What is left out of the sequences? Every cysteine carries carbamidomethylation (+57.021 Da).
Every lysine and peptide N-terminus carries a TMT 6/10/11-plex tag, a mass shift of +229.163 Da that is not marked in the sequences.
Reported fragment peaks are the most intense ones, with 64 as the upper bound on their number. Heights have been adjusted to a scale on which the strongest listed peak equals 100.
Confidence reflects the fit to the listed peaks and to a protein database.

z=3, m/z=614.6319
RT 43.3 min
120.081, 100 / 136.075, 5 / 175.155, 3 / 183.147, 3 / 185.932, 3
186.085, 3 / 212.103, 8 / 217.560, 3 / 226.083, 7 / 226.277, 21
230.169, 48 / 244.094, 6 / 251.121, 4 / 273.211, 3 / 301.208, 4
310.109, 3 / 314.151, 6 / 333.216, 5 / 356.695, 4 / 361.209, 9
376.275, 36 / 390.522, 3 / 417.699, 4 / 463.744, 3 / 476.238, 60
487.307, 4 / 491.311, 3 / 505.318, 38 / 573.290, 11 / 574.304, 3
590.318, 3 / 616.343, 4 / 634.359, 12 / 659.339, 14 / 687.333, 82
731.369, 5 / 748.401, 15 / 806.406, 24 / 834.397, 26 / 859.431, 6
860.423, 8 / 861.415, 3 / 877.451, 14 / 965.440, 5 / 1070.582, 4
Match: MDPNFMENEEK
Probability correct: 99%
Could also be: nothing close
Modified residues: only the fixed ones
Elemental formula: C73[13C]8H126N16[15N]2O26S2
Error: -0.1 ppm
Explained intensity: 85%
Precursor neutral mass: 1840.874 Da
Ions assigned: 376.275 is y(1), 505.318 is y(2), 634.359 is y(3), 748.401 is y(4), 877.451 is y(5), 361.209 is b(1), 476.238 is b(2), 573.290 is b(3), 687.333 is b(4), 834.397 is b(5), 965.440 is b(6), 487.307 is y(2)-H2O, 731.369 is y(4)-NH3, 859.431 is y(5)-H2O, 860.423 is y(5)-NH3, 333.216 is a(1), 659.339 is a(4), 806.406 is a(5), 212.103 is int(PN), 226.083 is int(EN-H2O), 244.094 is int(EN), 120.081 is immonium F, 230.169 is tag ion

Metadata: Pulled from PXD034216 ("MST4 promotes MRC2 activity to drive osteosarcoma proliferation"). In terms of species, the sample is from Homo sapiens. Conditions of this sample: strain: SaOS-2; material: osteosarcoma cells; tmt mix: MST4 overexpression and empty vector control, three replicates each. Proteins were proteolysed with trypsin. Tandem mass spectra were obtained on Orbitrap Fusion by means of HCD fragmentation.